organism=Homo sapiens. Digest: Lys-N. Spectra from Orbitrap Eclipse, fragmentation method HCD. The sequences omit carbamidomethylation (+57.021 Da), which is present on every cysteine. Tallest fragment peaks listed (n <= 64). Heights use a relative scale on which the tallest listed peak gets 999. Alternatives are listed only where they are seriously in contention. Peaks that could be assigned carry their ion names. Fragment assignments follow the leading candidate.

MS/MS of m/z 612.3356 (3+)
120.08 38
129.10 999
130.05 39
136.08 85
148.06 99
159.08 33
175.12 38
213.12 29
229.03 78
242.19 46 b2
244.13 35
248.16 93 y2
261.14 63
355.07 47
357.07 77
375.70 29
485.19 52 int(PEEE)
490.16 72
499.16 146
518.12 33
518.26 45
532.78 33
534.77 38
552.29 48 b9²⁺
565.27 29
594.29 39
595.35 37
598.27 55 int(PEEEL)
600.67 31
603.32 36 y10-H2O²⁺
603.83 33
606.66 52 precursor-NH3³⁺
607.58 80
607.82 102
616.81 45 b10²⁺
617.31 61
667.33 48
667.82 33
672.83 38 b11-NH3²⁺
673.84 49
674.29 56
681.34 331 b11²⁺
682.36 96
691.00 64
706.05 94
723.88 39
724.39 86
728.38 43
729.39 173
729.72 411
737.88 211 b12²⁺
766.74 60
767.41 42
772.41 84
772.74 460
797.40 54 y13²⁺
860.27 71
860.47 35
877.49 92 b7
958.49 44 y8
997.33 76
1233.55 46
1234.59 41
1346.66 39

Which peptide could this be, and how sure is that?
KLIQEQHPEEELIKT
P(correct): 99%

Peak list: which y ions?
y2, y8 and y13.

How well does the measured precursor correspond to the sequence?
Taking 612.3352 as the calculated m/z, the error equals +0.7 ppm.